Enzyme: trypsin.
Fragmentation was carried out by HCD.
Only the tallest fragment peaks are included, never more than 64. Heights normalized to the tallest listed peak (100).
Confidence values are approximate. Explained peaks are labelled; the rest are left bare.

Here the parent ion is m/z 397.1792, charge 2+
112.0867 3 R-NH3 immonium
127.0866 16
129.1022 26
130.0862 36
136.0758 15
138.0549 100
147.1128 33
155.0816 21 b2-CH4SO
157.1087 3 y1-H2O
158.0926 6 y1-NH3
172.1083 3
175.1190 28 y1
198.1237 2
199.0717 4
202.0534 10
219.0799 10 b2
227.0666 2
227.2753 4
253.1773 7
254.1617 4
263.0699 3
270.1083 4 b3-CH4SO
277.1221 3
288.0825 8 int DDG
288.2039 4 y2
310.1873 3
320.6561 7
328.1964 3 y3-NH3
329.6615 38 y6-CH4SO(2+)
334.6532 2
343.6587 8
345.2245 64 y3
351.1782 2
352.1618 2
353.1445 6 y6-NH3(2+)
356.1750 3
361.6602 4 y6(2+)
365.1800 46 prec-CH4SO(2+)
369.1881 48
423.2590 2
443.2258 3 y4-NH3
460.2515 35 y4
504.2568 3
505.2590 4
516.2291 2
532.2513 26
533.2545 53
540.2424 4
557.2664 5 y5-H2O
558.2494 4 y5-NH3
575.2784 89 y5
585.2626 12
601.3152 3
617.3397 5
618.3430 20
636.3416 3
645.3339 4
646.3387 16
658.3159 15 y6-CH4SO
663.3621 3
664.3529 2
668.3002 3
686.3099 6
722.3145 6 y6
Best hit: AM(+15.99)DDGLR
Est. probability: 0.99
PTMs: oxidation on M2 | Explained intensity: 44% | Neutral mass: 792.344 Da | Peptide ends: one end was not made by the enzyme | Stretches of unproven order: none